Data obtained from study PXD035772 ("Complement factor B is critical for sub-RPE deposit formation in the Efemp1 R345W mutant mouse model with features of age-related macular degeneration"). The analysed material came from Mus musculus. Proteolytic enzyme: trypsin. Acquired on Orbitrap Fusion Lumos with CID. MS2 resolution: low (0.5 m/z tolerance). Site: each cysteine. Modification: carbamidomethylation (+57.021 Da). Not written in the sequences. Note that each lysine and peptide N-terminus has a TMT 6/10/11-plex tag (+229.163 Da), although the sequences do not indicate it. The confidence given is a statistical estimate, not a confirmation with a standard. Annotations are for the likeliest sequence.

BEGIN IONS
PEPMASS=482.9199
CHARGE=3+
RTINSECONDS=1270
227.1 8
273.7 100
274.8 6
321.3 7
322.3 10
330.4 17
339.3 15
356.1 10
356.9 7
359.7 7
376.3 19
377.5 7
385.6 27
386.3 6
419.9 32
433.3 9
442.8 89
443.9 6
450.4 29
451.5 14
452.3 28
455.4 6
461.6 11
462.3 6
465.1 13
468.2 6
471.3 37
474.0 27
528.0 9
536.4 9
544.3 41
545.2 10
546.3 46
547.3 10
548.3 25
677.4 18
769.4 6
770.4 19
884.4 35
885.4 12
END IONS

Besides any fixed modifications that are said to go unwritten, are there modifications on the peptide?
Nope.

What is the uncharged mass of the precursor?
Evaluating 3 × (m/z − 1.00728) gives 1445.738 Da.

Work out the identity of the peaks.
b3 at 544.3, b6^2 at 450.4, y6^2 at 452.3, b5^2 at 385.6, y3 at 548.3, y1 at 376.3, b5 at 770.4, y4 at 677.4, y4-H2O^2 at 330.4, y4^2 at 339.3, b3 iso1 at 545.2, y2 at 433.3, b4^2 at 321.3

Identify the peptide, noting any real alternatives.
* EGQPEEDGK (confidence 0.99)